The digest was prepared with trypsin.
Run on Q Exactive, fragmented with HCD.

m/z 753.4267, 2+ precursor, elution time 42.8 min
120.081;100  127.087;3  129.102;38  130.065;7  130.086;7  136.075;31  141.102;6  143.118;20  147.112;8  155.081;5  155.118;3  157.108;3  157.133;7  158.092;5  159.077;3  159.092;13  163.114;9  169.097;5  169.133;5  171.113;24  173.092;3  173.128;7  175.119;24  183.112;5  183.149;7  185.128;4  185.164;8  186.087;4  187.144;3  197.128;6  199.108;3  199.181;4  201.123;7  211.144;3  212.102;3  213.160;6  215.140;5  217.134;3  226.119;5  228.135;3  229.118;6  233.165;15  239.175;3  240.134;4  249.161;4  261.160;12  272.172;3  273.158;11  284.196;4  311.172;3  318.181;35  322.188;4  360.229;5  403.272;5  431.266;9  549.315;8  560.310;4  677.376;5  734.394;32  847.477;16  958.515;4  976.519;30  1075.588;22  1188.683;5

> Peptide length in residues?
Length: 14 residues.

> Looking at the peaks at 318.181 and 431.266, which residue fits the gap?
gap=113.085; residue=leucine or isoleucine (L/I); residue mass=113.084

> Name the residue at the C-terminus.
That is arginine (R).

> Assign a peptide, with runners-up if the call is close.
1. AVFLVEIGQGGIFR: almost certain

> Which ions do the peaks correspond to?
175.119 y1 +R | 322.188 y2 +F | 549.315 y5 +GGI | 677.376 y6 +Q | 734.394 y7 +G | 847.477 y8 +I | 976.519 y9 +E | 1075.588 y10 +V | 1188.683 y11 +L | 171.113 b2 +AV | 318.181 b3 +F | 431.266 b4 +L | 157.108 y1-H2O | 158.092 y1-NH3 | 958.515 y9-H2O | 143.118 a2 | 403.272 a4 | 185.164 int. LV-CO | 186.087 int. GQ | 201.123 int. VE-CO | 213.160 int. LV | 228.135 int. GGI | 229.118 int. VE | 233.165 int. FL-CO | 261.160 int. FL | 360.229 int. VFL | 120.081 imm F

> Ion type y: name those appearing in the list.
y1, y2, y5, y6, y7, y8, y9, y10 and y11.

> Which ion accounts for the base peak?
The signal at m/z 120.081 is annotated imm F: the immonium ion of phenylalanine.